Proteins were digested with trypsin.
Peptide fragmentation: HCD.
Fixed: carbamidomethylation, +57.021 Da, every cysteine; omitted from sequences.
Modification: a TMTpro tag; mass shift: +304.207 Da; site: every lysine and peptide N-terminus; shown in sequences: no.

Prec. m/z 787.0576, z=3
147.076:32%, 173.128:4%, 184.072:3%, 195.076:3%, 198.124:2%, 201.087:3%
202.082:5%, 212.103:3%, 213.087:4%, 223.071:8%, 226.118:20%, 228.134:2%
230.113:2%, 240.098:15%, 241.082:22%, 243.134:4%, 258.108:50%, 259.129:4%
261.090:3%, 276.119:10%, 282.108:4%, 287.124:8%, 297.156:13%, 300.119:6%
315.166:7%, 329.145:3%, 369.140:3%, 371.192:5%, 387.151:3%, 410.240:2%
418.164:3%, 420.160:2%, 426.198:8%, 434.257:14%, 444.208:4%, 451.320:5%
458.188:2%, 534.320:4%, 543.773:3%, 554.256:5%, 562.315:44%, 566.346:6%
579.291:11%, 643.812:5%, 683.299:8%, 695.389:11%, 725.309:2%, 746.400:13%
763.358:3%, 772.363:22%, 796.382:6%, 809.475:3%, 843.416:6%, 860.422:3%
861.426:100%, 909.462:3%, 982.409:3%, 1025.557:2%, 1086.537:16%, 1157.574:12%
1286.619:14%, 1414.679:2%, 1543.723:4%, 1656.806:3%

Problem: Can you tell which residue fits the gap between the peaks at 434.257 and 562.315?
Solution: The spacing of 128.058 matches glutamine (Q), whose residue mass is 128.059.

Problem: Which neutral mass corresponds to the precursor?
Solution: 2358.151 Da, obtained as 3 × (m/z − 1.00728).

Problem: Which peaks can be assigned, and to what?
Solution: 861.43 is b_5 | 258.11 is y_2-H2O | 562.32 is b_2 | 147.08 is y_1 | 226.12 is QP internal | 1086.54 is b_7 | 1286.62 is b_9 | 434.26 is b_1 | 297.16 is PQA internal | 746.40 is b_4 | 1157.57 is b_8 | 276.12 is y_2 | 683.30 is PQAEQE internal | 426.20 is PQAE internal | 315.17 is INS internal | 300.12 is PSD internal | 843.42 is b_5-H2O | 554.26 is PQAEQ internal | 202.08 is NS internal | 371.19 is y_3-H2O | 282.11 is PSD-H2O internal | 243.13 is EL internal | 213.09 is DP internal | 1543.72 is b_11 | 534.32 is a_2 | 444.21 is NSIE internal | 387.15 is EQE internal | 329.15 is QAE internal | 369.14 is EQE-H2O internal | 201.09 is AE internal | 1656.81 is b_12 | 184.07 is NS-H2O internal | 458.19 is AEQE internal | 1414.68 is b_10 | 198.12 is QP-CO internal | 228.13 is IN internal

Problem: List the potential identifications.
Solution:
1) EQPSDPQAEQELINSIEQ	near certain, 99%

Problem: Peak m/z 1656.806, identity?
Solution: m/z 1656.806 represents b_12, namely the first 12 residues (EQPSDPQAEQEL), charge 1+.

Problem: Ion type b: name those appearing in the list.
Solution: b1, b2, b4, b5, b7, b8, b9, b10, b11 and b12.

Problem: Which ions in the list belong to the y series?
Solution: y1 and y2.